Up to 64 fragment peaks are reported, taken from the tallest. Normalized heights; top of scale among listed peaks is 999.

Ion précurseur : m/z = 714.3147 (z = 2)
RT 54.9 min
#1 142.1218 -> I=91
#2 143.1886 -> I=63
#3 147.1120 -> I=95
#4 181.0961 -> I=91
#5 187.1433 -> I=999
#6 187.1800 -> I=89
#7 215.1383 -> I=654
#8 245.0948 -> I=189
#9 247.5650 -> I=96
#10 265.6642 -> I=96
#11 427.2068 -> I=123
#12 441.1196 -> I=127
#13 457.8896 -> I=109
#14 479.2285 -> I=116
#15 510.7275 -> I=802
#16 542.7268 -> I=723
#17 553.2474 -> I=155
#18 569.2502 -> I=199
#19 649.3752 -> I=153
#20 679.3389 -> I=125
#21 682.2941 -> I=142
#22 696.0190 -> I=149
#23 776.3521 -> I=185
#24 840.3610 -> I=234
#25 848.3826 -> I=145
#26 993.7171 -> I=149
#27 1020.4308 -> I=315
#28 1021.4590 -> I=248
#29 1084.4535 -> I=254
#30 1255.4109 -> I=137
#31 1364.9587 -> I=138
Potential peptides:
  TLEPM(+15.99)SAEMM(+15.99)QK (0.60)
  TLEPM(+15.99)SAEM(+15.99)MQK (0.40)
The doubt is over which residue is modified.
Protein: Uncharacterized protein (Bd2456, Q6MKE2)
Protein positions: 304-315
Measured neutral mass: 1426.615 Da
Fragment assignments (first sequence):
| m/z | ion |
|---|---|
| 147.11 | y1 |
| 553.25 | y4 |
| 682.29 | y5 |
| 840.36 | y7 |
| 1084.45 | y9 |
| 542.73 | y9++ |
| 215.14 | b2 |
| 510.73 | y9-CH4SO++ |
| 187.14 | a2 |
| 245.09 | int(PM(+15.99)) |

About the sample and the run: Sample details: organism: Bdellovibrio bacteriovorus; material: cells; extract: whole cell extract; method: Q Exactive, HCD, 120 min gradient. The digestion used trypsin. Which fragmentation method? HCD.